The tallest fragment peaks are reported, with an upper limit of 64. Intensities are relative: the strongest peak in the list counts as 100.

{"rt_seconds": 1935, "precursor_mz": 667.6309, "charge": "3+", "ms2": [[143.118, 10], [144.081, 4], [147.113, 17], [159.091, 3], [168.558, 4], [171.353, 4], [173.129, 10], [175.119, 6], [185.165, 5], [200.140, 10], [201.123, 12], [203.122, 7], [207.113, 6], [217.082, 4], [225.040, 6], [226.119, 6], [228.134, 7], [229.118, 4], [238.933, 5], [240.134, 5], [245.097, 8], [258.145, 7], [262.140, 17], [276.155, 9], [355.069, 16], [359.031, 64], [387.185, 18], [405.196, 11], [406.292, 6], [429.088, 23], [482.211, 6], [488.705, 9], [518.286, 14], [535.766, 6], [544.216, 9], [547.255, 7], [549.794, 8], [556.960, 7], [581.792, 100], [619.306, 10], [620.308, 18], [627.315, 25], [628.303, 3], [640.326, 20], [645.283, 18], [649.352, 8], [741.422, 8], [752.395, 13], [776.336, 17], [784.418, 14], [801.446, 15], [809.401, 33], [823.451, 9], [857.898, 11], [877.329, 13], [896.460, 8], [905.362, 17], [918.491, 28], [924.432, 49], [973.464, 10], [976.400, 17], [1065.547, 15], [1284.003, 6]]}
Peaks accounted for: y8 924.432; y7 809.401; b5 645.283; y3-H2O 387.185; b8 976.400; y1 147.113; b7 905.362; y4 518.286; y6 752.395; y3 405.196; b8²⁺ 488.705; y2 276.155; y2-H2O 258.145; a2 203.122; b4 482.211
Ranked matches: {"VMNHYMEATDGSFIEEK": "confident"}
PTMs: none
Chemical formula: C86H129N21O30S2
Calculated mass: 1999.8656 Da
Precursor error: +2.6 ppm
Explained intensity: 28%
Bonds covered: 11 of 16
Residues the ladder does not order: V1-H4, M6-E7, S12-F13

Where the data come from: Source organism: Arabidopsis thaliana. Digestion: trypsin.